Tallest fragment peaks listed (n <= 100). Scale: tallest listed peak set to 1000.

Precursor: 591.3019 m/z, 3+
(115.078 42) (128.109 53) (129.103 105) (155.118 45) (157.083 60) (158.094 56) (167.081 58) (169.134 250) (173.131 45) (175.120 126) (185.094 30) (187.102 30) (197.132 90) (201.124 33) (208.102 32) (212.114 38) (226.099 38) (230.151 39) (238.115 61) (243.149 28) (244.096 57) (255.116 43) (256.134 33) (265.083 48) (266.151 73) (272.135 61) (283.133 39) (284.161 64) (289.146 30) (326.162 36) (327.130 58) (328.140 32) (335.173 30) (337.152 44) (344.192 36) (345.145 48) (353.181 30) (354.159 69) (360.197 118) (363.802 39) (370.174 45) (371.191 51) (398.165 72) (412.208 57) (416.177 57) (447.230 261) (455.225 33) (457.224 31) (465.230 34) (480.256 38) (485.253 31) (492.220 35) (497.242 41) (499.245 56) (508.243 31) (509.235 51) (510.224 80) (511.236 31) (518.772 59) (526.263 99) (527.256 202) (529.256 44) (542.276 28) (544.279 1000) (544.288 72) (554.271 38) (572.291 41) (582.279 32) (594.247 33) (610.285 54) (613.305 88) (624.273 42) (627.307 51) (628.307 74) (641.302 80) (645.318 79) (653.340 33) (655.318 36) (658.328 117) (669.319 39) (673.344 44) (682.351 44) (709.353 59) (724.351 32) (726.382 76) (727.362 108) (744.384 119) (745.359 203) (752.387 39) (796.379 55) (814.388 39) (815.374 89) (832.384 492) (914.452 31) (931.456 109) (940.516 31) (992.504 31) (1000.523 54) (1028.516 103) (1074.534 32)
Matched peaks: 158.09 = y1-NH3; 173.13 = a2; 175.12 = y1; 201.12 = b2; 230.15 = internal-TK; 266.15 = internal-PVS-H2O; 272.14 = y2-NH3; 284.16 = internal-PVS; 344.19 = internal-TKN; 360.20 = y3; 371.19 = internal-PVSS; 416.18 = internal-NETA; 447.23 = y4; 457.22 = y9-H2O(2+); 527.26 = y5-NH3; 544.28 = y5; 641.30 = y6-NH3; 658.33 = y6; 673.34 = b6; 726.38 = b7-H2O; 727.36 = b7-NH3; 744.38 = b7; 745.36 = y7; 814.39 = y8-H2O; 815.37 = y8-NH3; 832.38 = y8; 931.46 = y9; 940.52 = b9; 1028.52 = y10
Likeliest peptide: VTKNETAPVSSNPSANR (prob. 99%)
Monoisotopic mass: 1770.8860 Da; Backbone bonds with an ion: 11 of 16; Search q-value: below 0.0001; Protein match: Cell division protein CrgA (crgA, Q8NU99); Location: 6-22; Organism: Corynebacterium glutamicum; Measured neutral mass: 1770.884 Da; Order not fixed by the main ion series: V1-T2, K3-T6, A15-N16

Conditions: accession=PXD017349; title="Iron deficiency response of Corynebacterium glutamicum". The material is from Corynebacterium glutamicum ATCC 13032. Sample conditions: strain: ATCC 13032; genotype: wild type; material: cells; medium: glucose minimal medium; time: late exponential phase; treatment: regular iron; dose: 36 µM iron. Cleavage enzyme: trypsin. The mass spectrometer used for acquisition was TripleTOF 6600.